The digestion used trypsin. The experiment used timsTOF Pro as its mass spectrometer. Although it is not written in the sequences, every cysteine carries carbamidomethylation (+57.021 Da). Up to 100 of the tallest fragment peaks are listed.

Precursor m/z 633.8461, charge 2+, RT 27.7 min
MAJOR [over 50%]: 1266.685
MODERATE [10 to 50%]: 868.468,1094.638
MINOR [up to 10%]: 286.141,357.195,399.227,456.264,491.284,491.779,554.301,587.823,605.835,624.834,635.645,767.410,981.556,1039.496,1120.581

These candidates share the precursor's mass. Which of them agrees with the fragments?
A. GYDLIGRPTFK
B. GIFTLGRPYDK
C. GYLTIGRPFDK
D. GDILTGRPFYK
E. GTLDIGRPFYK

Answer: D, GDILTGRPFYK. Series b and y, matched ions: 1 for A, 1 for B, 1 for C, 10 for D and 4 for E.

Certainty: 99%
Labelled peaks: y4 at 554.301 | y6 at 767.410 | y7 at 868.468 | y8 at 981.556 | y8^2 at 491.284 | y9 at 1094.638 | b3 at 286.141 | b4 at 399.227 | b7^2 at 357.195 | b10 at 1120.581 | prec-H2O^2 at 624.834 | prec at 1266.685